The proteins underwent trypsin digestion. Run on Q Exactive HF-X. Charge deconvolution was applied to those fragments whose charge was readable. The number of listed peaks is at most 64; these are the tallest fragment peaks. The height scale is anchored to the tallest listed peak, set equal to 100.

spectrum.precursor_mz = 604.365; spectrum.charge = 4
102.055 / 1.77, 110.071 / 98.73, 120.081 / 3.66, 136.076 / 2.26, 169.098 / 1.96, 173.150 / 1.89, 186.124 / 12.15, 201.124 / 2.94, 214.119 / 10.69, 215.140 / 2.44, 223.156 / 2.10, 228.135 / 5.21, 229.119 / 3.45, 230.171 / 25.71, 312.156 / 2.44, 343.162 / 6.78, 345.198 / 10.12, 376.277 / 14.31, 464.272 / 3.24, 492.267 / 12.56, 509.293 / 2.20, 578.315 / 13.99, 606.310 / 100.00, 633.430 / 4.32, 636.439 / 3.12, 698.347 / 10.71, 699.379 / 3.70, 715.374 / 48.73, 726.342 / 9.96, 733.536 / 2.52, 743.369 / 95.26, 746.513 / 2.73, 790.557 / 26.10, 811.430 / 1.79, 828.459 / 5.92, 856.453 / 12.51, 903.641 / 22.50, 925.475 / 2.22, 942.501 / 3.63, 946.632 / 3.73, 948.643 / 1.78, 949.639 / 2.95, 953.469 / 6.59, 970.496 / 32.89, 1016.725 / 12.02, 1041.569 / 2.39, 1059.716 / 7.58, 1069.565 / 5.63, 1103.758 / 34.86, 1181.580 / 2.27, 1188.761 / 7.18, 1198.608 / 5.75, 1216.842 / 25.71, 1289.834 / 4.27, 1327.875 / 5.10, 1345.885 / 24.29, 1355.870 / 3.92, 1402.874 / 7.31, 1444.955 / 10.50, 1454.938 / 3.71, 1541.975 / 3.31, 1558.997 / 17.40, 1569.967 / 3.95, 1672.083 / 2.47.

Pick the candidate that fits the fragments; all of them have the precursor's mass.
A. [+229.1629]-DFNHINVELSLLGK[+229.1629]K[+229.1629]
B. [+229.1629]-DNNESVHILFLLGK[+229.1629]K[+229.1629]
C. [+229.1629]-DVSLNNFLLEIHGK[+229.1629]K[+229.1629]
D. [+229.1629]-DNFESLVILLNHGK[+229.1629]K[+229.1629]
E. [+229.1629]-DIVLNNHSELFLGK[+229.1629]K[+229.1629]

Candidate A.

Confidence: 0.99
Identified fragments:
mz,ion
102.06,E immonium
110.07,H immonium
120.08,F immonium
186.12,internal-NV-CO
201.12,internal-LS
214.12,internal-NV
228.14,internal-IN
229.12,internal-VE
230.17,cleaved tag
343.16,internal-NVE
345.20,b1
376.28,y1
464.27,a2
492.27,b2
578.32,a3
606.31,b3
715.37,a4
726.34,b4-NH3
733.54,y2
743.37,b4
790.56,y3
828.46,a5
856.45,b5
903.64,y4
942.50,a6
953.47,b6-NH3
970.50,b6
1016.73,y5
1041.57,a7
1069.57,b7
1103.76,y6
1181.58,b8-NH3
1198.61,b8
1216.84,y7
1327.88,y8-H2O
1345.89,y8
1444.96,y9
1541.98,y10-NH3
1559.00,y10
1672.08,y11